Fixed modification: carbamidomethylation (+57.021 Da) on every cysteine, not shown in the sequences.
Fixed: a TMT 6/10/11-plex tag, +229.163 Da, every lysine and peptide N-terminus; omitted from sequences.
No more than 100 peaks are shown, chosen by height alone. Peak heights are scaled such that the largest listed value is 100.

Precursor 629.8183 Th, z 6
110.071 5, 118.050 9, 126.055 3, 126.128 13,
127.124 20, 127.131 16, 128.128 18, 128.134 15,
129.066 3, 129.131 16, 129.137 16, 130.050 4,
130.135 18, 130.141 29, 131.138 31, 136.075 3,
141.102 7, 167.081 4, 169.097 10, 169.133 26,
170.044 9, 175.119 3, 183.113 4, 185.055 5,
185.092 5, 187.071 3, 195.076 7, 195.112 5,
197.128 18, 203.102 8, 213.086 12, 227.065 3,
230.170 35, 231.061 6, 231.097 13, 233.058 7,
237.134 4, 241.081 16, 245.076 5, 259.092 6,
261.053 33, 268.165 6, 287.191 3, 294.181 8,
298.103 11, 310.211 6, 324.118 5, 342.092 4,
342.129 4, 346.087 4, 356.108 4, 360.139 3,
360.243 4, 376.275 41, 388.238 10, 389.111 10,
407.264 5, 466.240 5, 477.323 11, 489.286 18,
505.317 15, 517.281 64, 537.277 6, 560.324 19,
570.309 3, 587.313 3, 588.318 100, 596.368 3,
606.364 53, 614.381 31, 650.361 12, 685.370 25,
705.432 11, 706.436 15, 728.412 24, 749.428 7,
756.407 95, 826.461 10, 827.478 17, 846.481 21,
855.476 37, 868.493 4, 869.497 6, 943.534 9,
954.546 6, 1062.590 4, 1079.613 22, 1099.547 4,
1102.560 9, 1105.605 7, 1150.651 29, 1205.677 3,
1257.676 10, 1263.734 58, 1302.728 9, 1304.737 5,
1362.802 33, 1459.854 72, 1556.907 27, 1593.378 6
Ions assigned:
- imm H, 110.071
- reporter ion, 126.128
- reporter ion, 127.124
- reporter ion, 127.131
- reporter ion, 128.128
- reporter ion, 128.134
- reporter ion, 129.131
- reporter ion, 129.137
- reporter ion, 130.135
- reporter ion, 130.141
- reporter ion, 131.138
- internal-AP-CO, 141.102
- internal-AP, 169.097
- internal-PV-CO, 169.133
- internal-PD-CO, 185.092
- internal-PP, 195.112
- internal-PV, 197.128
- internal-TE-CO, 203.102
- internal-PD, 213.086
- internal-ED-H2O, 227.065
- tag ion, 230.170
- internal-DD, 231.061
- internal-TE, 231.097
- internal-EE-H2O, 241.081
- internal-ED, 245.076
- internal-EE, 259.092
- internal-PAV, 268.165
- b1, 287.191
- internal-PPV, 294.181
- internal-PVI, 310.211
- internal-TEE-H2O, 342.129
- internal-DDD, 346.087
- internal-TEE, 360.139
- a2, 360.243
- y1, 376.275
- b2, 388.238
- internal-PPVI, 407.264
- internal-PRPD, 466.240
- y2, 477.323
- a3, 489.286
- b3, 517.281
- a4, 560.324
- b4-H2O, 570.309
- b4, 588.318
- y3-H2O, 596.368
- y3, 614.381
- b5, 685.370
- a6, 728.412
- b6, 756.407
- y5, 826.461
- a7, 827.478
- b7, 855.476
- b8, 954.546
- y7-NH3, 1062.590
- y7, 1079.613
- y8, 1150.651
- y9, 1263.734
- y10, 1362.802
- y11, 1459.854
- y12, 1556.907
Peptide: GTEAPAVVTEEEDDDEETAPPVIAPRPDHTK
Estimated confidence: almost certain
Modified residues: only the fixed ones
Precursor error: -0.6 ppm
Explained intensity: 77%
Protein: Serine/threonine-protein kinase PAK 2 (PAK2, Q13177)
Residues: 161-191
Species: Homo sapiens
Residues the ladder does not order: T9-A19, P25-R26, P27-D28

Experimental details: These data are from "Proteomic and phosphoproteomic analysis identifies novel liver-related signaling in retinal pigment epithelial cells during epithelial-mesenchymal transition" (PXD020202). Material from Homo sapiens was analysed. Protease for the digest: trypsin. MS/MS acquired on Q Exactive. Multiply charged fragments may be listed at their singly charged m/z, since the data were charge-deconvoluted.